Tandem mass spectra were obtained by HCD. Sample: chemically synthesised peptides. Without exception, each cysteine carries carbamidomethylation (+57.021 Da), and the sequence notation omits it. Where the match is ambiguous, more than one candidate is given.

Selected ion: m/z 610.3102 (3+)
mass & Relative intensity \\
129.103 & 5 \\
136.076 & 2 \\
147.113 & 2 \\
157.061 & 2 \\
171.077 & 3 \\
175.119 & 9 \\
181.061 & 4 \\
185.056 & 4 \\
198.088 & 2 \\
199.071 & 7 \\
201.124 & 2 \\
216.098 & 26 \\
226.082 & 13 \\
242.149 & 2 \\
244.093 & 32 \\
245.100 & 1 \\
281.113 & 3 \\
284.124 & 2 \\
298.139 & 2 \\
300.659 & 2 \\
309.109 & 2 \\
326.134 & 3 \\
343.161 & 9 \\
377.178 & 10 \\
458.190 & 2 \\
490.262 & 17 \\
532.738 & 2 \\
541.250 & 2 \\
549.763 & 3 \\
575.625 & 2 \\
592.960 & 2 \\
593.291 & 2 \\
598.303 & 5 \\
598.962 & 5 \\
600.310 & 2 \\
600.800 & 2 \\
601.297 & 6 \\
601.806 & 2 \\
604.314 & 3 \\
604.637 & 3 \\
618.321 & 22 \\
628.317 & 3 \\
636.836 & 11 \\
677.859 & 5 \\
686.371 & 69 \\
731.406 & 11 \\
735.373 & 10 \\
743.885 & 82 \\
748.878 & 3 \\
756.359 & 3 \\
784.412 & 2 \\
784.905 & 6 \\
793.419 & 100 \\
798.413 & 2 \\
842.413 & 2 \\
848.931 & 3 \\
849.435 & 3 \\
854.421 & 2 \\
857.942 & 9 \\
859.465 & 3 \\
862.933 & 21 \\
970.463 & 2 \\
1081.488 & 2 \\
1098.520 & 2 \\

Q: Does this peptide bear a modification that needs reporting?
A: No modification to report.

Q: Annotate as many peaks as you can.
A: 175.119 (y1 +R); 377.178 (y3 +SD); 490.262 (y4 +I); 618.321 (y5 +Q); 731.406 (y6 +L); 859.465 (y7 +Q); 636.836 (y10++ +REQ); 686.371 (y11++ +V); 743.885 (y12++ +D); 793.419 (y13++ +V); 857.942 (y14++ +E); 244.093 (b2 +NE); 343.161 (b3 +V); 458.190 (b4 +D); 970.463 (b8); 1098.520 (b9 +Q); 549.763 (b9++); 600.310 (y5-H2O); 601.297 (y5-NH3); 300.659 (y5-H2O++); 677.859 (y11-NH3++); 735.373 (y12-NH3++); 784.412 (y13-H2O++); 784.905 (y13-NH3++); 848.931 (y14-H2O++); 849.435 (y14-NH3++); 226.082 (b2-H2O); 326.134 (b3-NH3); 1081.488 (b9-NH3); 541.250 (b9-NH3++); 216.098 (a2); 604.637 (prec-NH3+++); 201.124 (internal IS); 242.149 (internal QL)

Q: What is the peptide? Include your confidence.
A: NEVDVREQQLQISDR (confidence 0.99)

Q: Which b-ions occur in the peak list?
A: b2, b3, b4, b8 and b9.